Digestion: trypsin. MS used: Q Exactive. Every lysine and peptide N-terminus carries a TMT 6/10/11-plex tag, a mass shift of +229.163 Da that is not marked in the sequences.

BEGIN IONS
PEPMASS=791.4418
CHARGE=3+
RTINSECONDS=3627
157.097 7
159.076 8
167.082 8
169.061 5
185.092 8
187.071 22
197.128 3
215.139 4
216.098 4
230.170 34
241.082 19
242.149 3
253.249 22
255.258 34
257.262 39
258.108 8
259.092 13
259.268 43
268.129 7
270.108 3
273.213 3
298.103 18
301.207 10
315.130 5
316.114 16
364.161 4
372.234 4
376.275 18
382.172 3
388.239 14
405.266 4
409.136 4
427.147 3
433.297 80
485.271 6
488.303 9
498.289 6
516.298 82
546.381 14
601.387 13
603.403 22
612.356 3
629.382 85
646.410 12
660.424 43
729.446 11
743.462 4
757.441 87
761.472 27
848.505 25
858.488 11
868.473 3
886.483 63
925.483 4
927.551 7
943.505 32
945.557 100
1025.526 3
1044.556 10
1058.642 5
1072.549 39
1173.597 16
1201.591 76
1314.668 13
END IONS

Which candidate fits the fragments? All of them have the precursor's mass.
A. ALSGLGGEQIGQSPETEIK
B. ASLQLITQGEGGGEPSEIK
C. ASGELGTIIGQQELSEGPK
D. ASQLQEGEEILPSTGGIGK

D
Matching b and y ions: 4 for A, 4 for B, 3 for C and 19 for D.

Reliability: 99%
Peak labels:
m/z 376.275: y1
m/z 433.297: y2
m/z 546.381: y3
m/z 603.403: y4
m/z 660.424: y5
m/z 761.472: y6
m/z 848.505: y7
m/z 945.557: y8
m/z 1058.642: y9
m/z 301.207: b1
m/z 388.239: b2
m/z 516.298: b3
m/z 629.382: b4
m/z 757.441: b5
m/z 886.483: b6
m/z 943.505: b7
m/z 1072.549: b8
m/z 1201.591: b9
m/z 1314.668: b10
m/z 743.462: y6-H2O
m/z 372.234: y6-H2O++
m/z 927.551: y8-H2O
m/z 498.289: b3-H2O
m/z 612.356: b4-NH3
m/z 868.473: b6-H2O
m/z 273.213: a1
m/z 488.303: a3
m/z 601.387: a4
m/z 729.446: a5
m/z 858.488: a6
m/z 1044.556: a8
m/z 1173.597: a9
m/z 157.097: int. PS-CO
m/z 159.076: int. TG
m/z 167.082: int. PS-H2O
m/z 169.061: int. EG-H2O
m/z 185.092: int. PS
m/z 187.071: int. EG
m/z 216.098: int. SQ
m/z 241.082: int. EE-H2O
m/z 242.149: int. QL
m/z 258.108: int. QE
m/z 259.092: int. EE
m/z 298.103: int. EGE-H2O
m/z 315.130: int. QEG
m/z 316.114: int. EGE
m/z 230.170: cleaved tag